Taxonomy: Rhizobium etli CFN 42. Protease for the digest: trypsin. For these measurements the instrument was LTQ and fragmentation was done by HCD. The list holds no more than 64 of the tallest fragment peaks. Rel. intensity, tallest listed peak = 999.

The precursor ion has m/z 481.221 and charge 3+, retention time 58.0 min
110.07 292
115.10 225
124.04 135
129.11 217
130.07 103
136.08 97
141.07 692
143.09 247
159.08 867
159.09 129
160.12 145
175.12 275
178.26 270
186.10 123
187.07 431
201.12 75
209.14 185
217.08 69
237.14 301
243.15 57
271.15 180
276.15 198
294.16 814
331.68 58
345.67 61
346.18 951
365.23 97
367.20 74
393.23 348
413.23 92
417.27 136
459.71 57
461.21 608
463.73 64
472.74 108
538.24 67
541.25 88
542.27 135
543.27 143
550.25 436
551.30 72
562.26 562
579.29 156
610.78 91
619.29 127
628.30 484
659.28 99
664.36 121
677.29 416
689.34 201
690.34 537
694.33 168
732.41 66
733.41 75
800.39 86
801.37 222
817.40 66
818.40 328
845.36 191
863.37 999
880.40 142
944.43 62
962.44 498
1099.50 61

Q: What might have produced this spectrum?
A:
  GEGVHVWDTDGNR | 0.99

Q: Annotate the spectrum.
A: 175.12 is y1, 346.18 is y3, 461.21 is y4, 562.26 is y5, 677.29 is y6, 863.37 is y7, 962.44 is y8, 1099.50 is y9, 550.25 is y9++, 628.30 is y11++, 187.07 is b2, 579.29 is b6, 880.40 is b8, 659.28 is y6-H2O, 845.36 is y7-H2O, 944.43 is y8-H2O, 541.25 is y9-H2O++, 619.29 is y11-H2O++, 159.08 is a2, 209.14 is VH-CO internal, 217.08 is DT internal, 237.14 is VH internal, 294.16 is GVH internal, 393.23 is GVHV internal, 538.24 is HVWD internal, 110.07 is immonium H, 159.09 is immonium W